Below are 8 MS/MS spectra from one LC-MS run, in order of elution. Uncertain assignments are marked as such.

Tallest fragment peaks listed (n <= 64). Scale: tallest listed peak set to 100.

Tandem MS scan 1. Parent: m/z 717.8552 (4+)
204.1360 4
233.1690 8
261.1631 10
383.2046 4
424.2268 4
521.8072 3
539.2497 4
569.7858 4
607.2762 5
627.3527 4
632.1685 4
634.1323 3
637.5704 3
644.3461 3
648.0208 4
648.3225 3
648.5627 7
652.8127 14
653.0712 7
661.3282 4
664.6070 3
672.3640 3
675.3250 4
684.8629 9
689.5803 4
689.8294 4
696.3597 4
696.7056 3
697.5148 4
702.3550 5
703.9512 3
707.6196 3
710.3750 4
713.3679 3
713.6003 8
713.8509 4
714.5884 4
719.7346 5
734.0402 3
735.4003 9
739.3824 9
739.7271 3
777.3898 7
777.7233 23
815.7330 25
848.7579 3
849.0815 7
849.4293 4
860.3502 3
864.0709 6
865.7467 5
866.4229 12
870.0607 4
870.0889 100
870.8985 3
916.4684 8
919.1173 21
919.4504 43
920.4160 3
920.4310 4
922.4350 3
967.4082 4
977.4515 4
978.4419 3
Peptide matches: {"LFYDDQQKVN(+0.98)M(+15.99)TDNVRPVQSLGQR": "low", "LFYDDQQ(+0.98)KVNM(+15.99)TDNVRPVQSLGQR": "very low", "LFYDDQ(+0.98)QKVNM(+15.99)TDNVRPVQSLGQR": "very low"}
Fragment assignments for the first candidate: 627.3527 [y11++] | 684.8629 [y12++] | 735.4003 [y13++] | 866.4229 [y15++] | 696.3597 [y18+++] | 777.3898 [y20+++] | 815.7330 [y21+++] | 870.0889 [y22+++] | 652.8127 [y22++++] | 919.1173 [y23+++] | 689.5803 [y23++++] | 261.1631 [b2+] | 424.2268 [b3+] | 539.2497 [b4+] | 233.1690 [a2+] | 713.6003 [parent-NH3++++] | 689.8294 [y23++++ 13C] | 713.8509 [parent-NH3++++ 13C] | 919.4504 [y23+++ 13C]

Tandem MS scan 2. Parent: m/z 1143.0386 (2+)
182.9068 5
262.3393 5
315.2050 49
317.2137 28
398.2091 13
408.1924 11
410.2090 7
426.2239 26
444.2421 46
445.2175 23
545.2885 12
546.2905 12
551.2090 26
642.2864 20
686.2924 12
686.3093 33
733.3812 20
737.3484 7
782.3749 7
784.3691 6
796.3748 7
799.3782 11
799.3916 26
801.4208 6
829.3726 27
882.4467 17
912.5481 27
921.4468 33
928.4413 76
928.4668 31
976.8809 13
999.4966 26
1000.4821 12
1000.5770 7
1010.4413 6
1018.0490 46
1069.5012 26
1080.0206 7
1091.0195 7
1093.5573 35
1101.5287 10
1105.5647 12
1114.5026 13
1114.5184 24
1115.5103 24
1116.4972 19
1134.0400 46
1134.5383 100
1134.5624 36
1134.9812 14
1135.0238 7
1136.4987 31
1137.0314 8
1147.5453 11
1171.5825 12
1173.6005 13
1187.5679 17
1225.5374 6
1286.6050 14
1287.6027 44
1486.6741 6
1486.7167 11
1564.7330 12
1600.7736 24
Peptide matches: {"ADGTVNQIEGEATPEN(+0.98)ITEPAK": "moderate"}
Fragment assignments: 315.2050 [y3+] | 444.2421 [y4+] | 545.2885 [y5+] | 999.4966 [y9+] | 1171.5825 [y11+] | 1486.6741 [y14+] | 921.4468 [y17++] | 686.3093 [b7+] | 799.3916 [b8+] | 928.4413 [b9+] | 1114.5026 [b11+] | 1286.6050 [b13+] | 782.3749 [b8-NH3+] | 1134.0400 [parent-H2O++] | 1134.5383 [parent-NH3++]

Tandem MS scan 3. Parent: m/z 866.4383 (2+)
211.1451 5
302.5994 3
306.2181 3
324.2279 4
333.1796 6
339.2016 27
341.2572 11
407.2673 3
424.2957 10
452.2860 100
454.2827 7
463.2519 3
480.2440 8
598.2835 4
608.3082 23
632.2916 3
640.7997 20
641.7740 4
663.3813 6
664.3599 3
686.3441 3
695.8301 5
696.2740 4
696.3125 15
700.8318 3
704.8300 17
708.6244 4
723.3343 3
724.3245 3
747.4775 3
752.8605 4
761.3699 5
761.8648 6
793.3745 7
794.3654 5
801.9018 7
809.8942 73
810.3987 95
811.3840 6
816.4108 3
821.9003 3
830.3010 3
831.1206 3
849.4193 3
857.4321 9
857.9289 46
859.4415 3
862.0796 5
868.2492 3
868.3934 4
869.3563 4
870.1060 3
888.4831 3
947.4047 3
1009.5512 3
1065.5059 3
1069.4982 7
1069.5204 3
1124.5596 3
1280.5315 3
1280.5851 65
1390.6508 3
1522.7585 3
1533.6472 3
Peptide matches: {"IPLQPNFQADQFQ(+0.98)GK": "high"}
Molecular formula: C79H118N20O24
Theoretical neutral mass: 1730.8628 Da
Precursor error: -0.4 ppm
Backbone bonds with an ion: 10 of 14
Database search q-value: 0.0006
Taxon: Bos taurus
Order not fixed by the main ion series: P5-N6, F7-Q8, Q13-K15
Fragment assignments: 333.1796 [y3+] | 480.2440 [y4+] | 608.3082 [y5+] | 723.3343 [y6+] | 794.3654 [y7+] | 1069.4982 [y9+] | 1280.5851 [y11+] | 640.7997 [y11++] | 704.8300 [y12++] | 761.3699 [y13++] | 809.8942 [y14++] | 211.1451 [b2+] | 324.2279 [b3+] | 452.2860 [b4+] | 663.3813 [b6+] | 1009.5512 [b9+] | 1124.5596 [b10+] | 632.2916 [y11-NH3++] | 1390.6508 [y12-H2O+] | 695.8301 [y12-H2O++] | 696.3125 [y12-NH3++] | 752.8605 [y13-NH3++] | 306.2181 [b3-H2O+] | 857.4321 [parent-H2O++] | 857.9289 [parent-NH3++] | 339.2016 [int PLQ] | 761.8648 [y13++ 13C] | 810.3987 [y14++ 13C]

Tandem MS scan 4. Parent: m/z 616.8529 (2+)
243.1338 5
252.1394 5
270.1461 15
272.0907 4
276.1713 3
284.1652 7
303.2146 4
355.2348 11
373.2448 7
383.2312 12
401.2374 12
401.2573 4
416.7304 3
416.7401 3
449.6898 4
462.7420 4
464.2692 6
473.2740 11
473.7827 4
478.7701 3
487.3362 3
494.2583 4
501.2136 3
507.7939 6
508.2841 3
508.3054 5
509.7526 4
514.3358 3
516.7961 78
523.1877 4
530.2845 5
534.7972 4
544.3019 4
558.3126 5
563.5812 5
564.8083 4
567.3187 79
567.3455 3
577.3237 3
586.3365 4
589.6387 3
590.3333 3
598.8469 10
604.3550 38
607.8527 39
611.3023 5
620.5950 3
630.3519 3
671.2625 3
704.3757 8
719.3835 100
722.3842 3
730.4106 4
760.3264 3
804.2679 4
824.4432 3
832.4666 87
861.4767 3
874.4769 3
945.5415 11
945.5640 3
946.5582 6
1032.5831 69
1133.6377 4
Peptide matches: {"VTSILDW(+15.99)VRK": "moderate"}
Fragment assignments: 303.2146 [y2+] | 604.3550 [y4+] | 719.3835 [y5+] | 832.4666 [y6+] | 416.7401 [y6++] | 945.5415 [y7+] | 473.2740 [y7++] | 1032.5831 [y8+] | 516.7961 [y8++] | 1133.6377 [y9+] | 567.3187 [y9++] | 401.2374 [b4+] | 464.2692 [y7-H2O++] | 507.7939 [y8-H2O++] | 508.2841 [y8-NH3++] | 558.3126 [y9-H2O++] | 270.1461 [b3-H2O+] | 383.2312 [b4-H2O+] | 534.7972 [b9-H2O++] | 373.2448 [a4+] | 607.8527 [parent-H2O++]

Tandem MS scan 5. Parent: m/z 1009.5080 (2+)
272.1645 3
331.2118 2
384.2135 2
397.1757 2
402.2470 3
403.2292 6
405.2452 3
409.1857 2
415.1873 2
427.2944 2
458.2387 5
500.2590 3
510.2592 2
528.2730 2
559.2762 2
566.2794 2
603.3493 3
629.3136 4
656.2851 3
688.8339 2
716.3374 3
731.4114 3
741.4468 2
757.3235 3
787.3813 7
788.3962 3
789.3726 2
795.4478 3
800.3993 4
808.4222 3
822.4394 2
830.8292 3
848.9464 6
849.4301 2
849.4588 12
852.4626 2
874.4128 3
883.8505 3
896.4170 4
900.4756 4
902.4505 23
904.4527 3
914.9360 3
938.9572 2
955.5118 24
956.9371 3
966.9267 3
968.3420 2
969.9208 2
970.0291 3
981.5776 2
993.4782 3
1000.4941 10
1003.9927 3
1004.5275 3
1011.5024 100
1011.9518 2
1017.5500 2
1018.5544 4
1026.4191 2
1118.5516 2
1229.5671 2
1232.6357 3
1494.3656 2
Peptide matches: {"ILDDATSALDANSQSLVER": "high"}
Molecular formula: C83H140N24O34
Theoretical neutral mass: 2016.9964 Da
Precursor error: +2.5 ppm
Backbone bonds with an ion: 9 of 18
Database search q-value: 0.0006
Taxon: Bos taurus
Specificity: one end was not made by the enzyme
Order not fixed by the main ion series: D3-A5, D10-S13, S15-L16, V17-R19
Fragment assignments: 403.2292 [y3+] | 603.3493 [y5+] | 731.4114 [y6+] | 1118.5516 [y10+] | 896.4170 [y17++] | 528.2730 [b5+] | 629.3136 [b6+] | 716.3374 [b7+] | 787.3813 [b8+] | 900.4756 [b9+] | 510.2592 [b5-H2O+] | 1000.4941 [parent-H2O++]

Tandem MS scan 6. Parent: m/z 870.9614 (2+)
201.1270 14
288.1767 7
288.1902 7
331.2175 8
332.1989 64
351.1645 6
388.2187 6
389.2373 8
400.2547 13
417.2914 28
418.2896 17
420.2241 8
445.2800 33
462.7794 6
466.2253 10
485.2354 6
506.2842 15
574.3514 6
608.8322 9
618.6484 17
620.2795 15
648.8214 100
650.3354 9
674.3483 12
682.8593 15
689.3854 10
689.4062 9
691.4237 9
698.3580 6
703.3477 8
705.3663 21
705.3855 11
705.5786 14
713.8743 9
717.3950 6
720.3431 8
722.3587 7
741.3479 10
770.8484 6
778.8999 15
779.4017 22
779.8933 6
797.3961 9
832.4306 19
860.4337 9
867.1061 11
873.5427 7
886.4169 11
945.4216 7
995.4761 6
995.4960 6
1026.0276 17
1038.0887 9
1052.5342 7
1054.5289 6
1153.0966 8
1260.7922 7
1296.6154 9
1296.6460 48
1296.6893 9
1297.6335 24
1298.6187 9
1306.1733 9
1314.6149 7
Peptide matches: {"IAFLPFGYLVDQW(+15.99)R": "moderate"}
Fragment assignments: 620.2795 [y4+] | 832.4306 [y6+] | 995.4960 [y7+] | 1052.5342 [y8+] | 1296.6460 [y10+] | 648.8214 [y10++] | 705.3663 [y11++] | 778.8999 [y12++] | 332.1989 [b3+] | 445.2800 [b4+] | 689.4062 [b6+] | 779.4017 [y12++ 13C]

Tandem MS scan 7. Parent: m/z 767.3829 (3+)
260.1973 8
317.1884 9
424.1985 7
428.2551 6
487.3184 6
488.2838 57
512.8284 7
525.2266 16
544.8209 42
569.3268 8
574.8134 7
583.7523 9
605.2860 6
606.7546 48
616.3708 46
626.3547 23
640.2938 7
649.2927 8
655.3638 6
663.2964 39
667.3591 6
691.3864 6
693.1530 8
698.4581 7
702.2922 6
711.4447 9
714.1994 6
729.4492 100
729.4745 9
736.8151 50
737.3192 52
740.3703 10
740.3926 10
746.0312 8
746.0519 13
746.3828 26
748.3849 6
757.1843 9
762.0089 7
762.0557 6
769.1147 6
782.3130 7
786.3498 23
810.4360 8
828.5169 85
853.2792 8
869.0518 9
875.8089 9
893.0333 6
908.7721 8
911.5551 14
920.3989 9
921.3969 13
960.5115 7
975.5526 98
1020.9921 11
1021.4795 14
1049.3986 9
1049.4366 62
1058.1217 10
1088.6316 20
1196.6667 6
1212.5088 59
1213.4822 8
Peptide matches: {"K(+57.02)LEDDFDEYIM(+15.99)VIENIIK": "very low", "(+57.02)-KLEDDFDEYIM(+15.99)VIENIIK": "very low", "KLE(+57.02)DDFDEYIM(+15.99)VIENIIK": "very low", "KLED(+57.02)DFDEYIM(+15.99)VIENIIK": "very low"}
Fragment assignments for the first candidate: 260.1973 [y2+] | 487.3184 [y4+] | 616.3708 [y5+] | 729.4492 [y6+] | 828.5169 [y7+] | 975.5526 [y8+] | 488.2838 [y8++] | 1088.6316 [y9+] | 544.8209 [y9++] | 626.3547 [y10++] | 748.3849 [y12++] | 428.2551 [b3+] | 920.3989 [b7+] | 1049.4366 [b8+] | 525.2266 [b8++] | 1212.5088 [b9+] | 606.7546 [b9++] | 663.2964 [b10++] | 736.8151 [b11++] | 786.3498 [b12++] | 1020.9921 [b16++] | 711.4447 [y6-H2O+] | 911.5551 [y8-CH4SO+] | 640.2938 [b5-H2O+] | 746.0519 [parent-CH4SO+++] | 737.3192 [b11++ 13C] | 746.3828 [parent-CH4SO+++ 13C]

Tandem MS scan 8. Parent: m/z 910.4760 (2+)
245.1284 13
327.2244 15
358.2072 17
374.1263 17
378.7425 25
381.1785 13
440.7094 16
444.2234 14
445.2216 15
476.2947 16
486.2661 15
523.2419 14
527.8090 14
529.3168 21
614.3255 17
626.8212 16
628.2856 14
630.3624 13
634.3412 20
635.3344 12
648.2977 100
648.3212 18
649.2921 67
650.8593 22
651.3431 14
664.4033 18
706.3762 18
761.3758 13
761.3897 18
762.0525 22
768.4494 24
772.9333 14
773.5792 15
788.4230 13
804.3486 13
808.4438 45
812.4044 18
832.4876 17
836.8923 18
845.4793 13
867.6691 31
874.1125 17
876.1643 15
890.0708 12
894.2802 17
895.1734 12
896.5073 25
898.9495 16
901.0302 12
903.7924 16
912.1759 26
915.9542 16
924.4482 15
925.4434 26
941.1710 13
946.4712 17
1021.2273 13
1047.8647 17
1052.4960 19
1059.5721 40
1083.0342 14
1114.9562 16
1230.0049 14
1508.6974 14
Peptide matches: {"VLVDDILQYLPFQAAD": "moderate"}
Fragment assignments: 648.2977 [y6+] | 761.3897 [y7+] | 924.4482 [y8+] | 1052.4960 [y9+] | 768.4494 [b7+] | 896.5073 [b8+] | 1059.5721 [b9+] | 444.2234 [int PFQA]

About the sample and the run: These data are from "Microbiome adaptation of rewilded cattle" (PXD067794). The sample originates from Bos taurus. The sample: material: feces; setting: rewilded free-ranging herd, forest and coastal foraging; extract: microbial cell protein, in-gel tryptic digest. Enzyme: trypsin. Spectra from timsTOF Pro.